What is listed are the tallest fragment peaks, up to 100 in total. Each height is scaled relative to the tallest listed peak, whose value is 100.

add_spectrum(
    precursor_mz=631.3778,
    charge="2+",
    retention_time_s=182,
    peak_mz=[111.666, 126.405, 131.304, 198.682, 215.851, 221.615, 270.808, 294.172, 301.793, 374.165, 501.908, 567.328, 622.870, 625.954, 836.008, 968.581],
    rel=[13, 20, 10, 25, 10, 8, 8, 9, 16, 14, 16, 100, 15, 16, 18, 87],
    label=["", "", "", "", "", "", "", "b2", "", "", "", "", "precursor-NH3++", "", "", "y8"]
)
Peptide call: HRPVRQELVK
How sure: uncertain
Close rivals: none
Observed mass: 1260.741 Da

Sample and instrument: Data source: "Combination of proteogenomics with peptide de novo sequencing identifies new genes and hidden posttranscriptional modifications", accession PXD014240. Origin (species): Sordaria macrospora. Sample conditions: strain: R19027 (wild type); genotype: wild type; genome: PRJNA391581; material: mycelium; time: 7 days; medium: BMM liquid medium; method: trypsin digestion, pH 8. The protease here was trypsin.